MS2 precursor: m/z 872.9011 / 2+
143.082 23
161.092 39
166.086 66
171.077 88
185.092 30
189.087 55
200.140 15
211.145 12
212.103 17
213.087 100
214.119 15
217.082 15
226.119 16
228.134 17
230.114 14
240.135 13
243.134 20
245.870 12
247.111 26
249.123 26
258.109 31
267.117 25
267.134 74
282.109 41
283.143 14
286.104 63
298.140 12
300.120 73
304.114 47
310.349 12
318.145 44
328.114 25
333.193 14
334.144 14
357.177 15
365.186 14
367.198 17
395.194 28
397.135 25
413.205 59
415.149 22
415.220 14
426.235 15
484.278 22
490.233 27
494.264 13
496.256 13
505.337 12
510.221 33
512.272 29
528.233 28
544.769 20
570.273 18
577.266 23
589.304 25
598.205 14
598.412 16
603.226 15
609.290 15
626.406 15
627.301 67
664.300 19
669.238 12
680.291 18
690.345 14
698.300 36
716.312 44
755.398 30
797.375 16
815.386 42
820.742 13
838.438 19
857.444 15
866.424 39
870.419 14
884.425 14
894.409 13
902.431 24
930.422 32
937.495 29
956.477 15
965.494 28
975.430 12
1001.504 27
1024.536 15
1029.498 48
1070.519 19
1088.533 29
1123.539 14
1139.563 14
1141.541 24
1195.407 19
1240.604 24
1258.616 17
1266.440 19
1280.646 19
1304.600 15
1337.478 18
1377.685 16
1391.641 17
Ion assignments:
ion	m/z
a2+	161.092
y1+	166.086
b2-H2O+	171.077
b2+	189.087
y2-H2O+	249.123
y2+	267.134
int(PDS-H2O)	282.109
b3-H2O+	286.104
int(PDS)	300.120
b3+	304.114
int(DPD)	328.114
int(M[Oxidation]VS)	334.144
int(PDSL)	413.205
int(DPDS)	415.149
int(DSLV)	415.220
int(VDKM[Oxidation])	490.233
int(PDSLV)	512.272
b6+	603.226
int(PDSLVD)	627.301
b7-H2O+	698.300
b7+	716.312
b8-H2O+	797.375
b8+	815.386
y8-CH4SO+	866.424
y9-CH4SO+	965.494
y9+	1029.498
b11-CH4SO+	1141.541
b12-CH4SO+	1240.604
y12-CH4SO+	1280.646
b12+	1304.600
y13-CH4SO+	1377.685
b13+	1391.641
Interpretation: STDPDSLVDKM[Oxidation]VSSTF - 0.99
Mods: oxidation on M11; Monoisotopic mass: 1743.7873 Da; Precursor error: +0.2 ppm; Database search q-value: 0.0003; From protein: HotDog ACOT-type domain-containing protein (CELE_T07D3.9, O16725); Position in protein: 36-51; Species: Caenorhabditis elegans; Residues whose order the peaks leave open: S1-T2, P4-S6, D9-V12

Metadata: Sample species: Caenorhabditis elegans. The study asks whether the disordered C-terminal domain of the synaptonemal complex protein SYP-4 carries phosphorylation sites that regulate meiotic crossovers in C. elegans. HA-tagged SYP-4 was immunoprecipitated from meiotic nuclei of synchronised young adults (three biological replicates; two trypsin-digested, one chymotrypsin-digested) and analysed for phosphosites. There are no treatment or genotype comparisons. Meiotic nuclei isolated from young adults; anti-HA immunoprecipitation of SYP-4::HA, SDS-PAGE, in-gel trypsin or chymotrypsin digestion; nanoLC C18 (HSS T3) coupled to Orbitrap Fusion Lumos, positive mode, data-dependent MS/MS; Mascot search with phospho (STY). Recorded for this sample: strain: syp-4::ha(ie29); gfp::cosa-1(meIs8); genotype: HA-tagged SYP-4, GFP-tagged COSA-1; material: meiotic nuclei from germline; time: young adult (48 hours after L1); medium: peptone-enriched nematode growth medium with E. coli OP50; treatment: bait: anti-HA antibody (SYP-4::HA); extract: anti-HA immunoprecipitation, in-gel digestion. The sample was digested using chymotrypsin.